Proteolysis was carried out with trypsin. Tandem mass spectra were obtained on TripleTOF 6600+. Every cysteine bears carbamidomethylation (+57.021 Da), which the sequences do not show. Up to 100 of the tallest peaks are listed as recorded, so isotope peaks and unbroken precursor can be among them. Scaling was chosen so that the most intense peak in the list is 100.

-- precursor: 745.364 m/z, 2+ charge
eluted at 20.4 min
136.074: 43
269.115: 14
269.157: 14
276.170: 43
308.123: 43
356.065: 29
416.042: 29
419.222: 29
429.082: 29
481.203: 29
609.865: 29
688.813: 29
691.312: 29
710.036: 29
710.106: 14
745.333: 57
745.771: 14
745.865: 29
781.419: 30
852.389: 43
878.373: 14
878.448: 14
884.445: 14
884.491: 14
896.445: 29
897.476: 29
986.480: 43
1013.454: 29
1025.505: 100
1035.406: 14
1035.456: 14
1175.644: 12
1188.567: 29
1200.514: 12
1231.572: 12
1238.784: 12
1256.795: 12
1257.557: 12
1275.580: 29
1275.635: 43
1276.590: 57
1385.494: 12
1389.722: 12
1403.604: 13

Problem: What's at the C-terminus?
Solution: R, arginine.

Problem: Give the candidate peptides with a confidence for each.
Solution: LTSYEDGSTFLTR
Conf.: 99%

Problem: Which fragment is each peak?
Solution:
ion	m/z
y_9	1025.505
immonium Y	136.074
y_2	276.170
y_7	781.419
y_12++	688.813
y_8	896.445
y_10	1188.567
y_11	1275.580
y_8-H2O	878.448
y_11-H2O	1257.557